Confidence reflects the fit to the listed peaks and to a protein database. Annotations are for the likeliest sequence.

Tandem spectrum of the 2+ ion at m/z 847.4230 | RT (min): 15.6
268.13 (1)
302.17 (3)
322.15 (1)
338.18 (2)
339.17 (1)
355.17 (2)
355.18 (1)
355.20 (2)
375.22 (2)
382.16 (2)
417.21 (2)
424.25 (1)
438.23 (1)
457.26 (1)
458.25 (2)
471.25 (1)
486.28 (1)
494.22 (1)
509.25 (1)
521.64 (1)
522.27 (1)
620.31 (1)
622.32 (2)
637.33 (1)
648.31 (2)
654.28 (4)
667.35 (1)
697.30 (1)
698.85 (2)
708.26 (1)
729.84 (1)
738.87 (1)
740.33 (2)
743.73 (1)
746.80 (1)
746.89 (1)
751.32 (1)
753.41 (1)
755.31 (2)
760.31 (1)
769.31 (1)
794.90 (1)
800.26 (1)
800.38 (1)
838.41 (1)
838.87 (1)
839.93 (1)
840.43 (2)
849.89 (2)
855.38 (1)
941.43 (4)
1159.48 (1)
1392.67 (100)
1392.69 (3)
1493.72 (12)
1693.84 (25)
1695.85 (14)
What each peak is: 302.17 b3, 338.18 y2, 339.17 internal PGPS, 438.23 b5-H2O, 622.32 b7-H2O, 648.31 y12^2, 654.28 y5, 753.41 b8, 794.90 y15-H2O^2, 838.41 precursor-H2O^2, 840.43 b9, 941.43 y8, 1392.67 y13, 1493.72 y14, 1693.84 precursor
Leading candidate: SLTPGPSISSINSDYR
Match confidence: very likely, 90%
Modified residues: none
Theoretical neutral mass: 1692.8319 Da
Error: -0.3 ppm
Share of listed intensity explained: 69%
Bonds covered: 7 of 15
Organism: Saccharomyces cerevisiae

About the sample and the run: Source organism: Saccharomyces cerevisiae. Cleaved with trypsin.